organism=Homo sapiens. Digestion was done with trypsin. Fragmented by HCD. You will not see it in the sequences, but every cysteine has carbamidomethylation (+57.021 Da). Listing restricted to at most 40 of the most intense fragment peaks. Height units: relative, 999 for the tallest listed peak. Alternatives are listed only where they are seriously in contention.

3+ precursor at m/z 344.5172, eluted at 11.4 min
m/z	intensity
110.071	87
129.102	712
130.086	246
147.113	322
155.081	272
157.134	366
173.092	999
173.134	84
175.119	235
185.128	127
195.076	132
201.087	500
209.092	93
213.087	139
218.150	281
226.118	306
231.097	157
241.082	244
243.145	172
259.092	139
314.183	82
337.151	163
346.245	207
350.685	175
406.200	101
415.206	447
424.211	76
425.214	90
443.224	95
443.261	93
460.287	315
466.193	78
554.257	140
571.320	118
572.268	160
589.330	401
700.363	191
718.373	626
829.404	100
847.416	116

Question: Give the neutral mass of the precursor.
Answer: 1030.530 Da, i.e. (m/z − 1.00728) × 3.

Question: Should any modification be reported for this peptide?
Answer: No modification to report.

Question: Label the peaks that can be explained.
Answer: 147.113 is y(1); 218.150 is y(2); 346.245 is y(3); 460.287 is y(4); 589.330 is y(5); 718.373 is y(6); 847.416 is y(7); 424.211 is y(7)²⁺; 185.128 is b(2); 443.224 is b(8)²⁺; 129.102 is y(1)-H2O; 130.086 is y(1)-NH3; 443.261 is y(4)-NH3; 571.320 is y(5)-H2O; 700.363 is y(6)-H2O; 350.685 is y(6)-H2O²⁺; 829.404 is y(7)-H2O; 415.206 is y(7)-H2O²⁺; 157.134 is a(2); 173.092 is int AE-CO; 201.087 is int AE; 231.097 is int EE-CO; 241.082 is int EE-H2O; 243.145 is int NK; 259.092 is int EE; 314.183 is int NKA

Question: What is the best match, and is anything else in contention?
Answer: LAEEENKAK, very strong, 99%

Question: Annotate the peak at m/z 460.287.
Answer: m/z 460.287 is labelled y(4), which refers to the last 4 residues (NKAK), charge 1+.

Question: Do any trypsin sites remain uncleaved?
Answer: Yes, 1: after K7.

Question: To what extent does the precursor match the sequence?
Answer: Calculation gives m/z 344.5171, hence an error of +0.3 ppm.